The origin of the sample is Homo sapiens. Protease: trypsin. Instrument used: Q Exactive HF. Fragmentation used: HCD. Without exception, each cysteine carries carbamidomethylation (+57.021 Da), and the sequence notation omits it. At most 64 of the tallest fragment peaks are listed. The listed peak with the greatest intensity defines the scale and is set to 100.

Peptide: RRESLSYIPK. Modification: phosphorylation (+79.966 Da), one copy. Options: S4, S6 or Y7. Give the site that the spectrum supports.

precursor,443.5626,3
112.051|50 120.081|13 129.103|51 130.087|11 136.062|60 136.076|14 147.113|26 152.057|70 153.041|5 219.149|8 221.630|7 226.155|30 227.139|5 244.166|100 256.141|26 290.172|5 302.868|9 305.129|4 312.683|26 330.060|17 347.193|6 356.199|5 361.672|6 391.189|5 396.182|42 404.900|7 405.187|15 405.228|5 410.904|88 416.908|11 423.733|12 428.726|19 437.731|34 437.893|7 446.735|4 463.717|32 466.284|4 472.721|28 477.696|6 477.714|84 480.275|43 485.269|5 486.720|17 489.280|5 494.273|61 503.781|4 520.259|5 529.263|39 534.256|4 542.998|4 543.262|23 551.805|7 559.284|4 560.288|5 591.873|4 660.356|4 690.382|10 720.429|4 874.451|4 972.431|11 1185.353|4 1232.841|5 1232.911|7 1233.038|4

Ion evidence (b4²⁺ at 305.129, b5²⁺ at 361.672 and y6 at 720.429) fits S4, not S6. Take b4²⁺ at 305.129, b5²⁺ at 361.672 and b6²⁺ at 405.187: this evidence fits S4 and not Y7. S4 carries the modification: RRES[+79.9663]LSYIPK.

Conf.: confident, 99%
Identified fragments: 129.103 (y1-H2O) | 130.087 (y1-NH3) | 136.076 (imm(Y)) | 147.113 (y1) | 221.630 (b3²⁺) | 226.155 (y2-H2O) | 227.139 (y2-NH3) | 244.166 (y2) | 256.141 (b4-H3PO4²⁺) | 305.129 (b4²⁺) | 312.683 (b5-H3PO4²⁺) | 356.199 (b6-H3PO4²⁺) | 361.672 (b5²⁺) | 396.182 (b6-H2O²⁺) | 405.187 (b6²⁺) | 410.904 (p-H3PO4³⁺) | 437.731 (b7-H3PO4²⁺) | 477.714 (b7-H2O²⁺) | 486.720 (b7²⁺) | 494.273 (b8-H3PO4²⁺) | 534.256 (b8-H2O²⁺) | 543.262 (b8²⁺) | 720.429 (y6) | 874.451 (b7-H3PO4) | 972.431 (b7)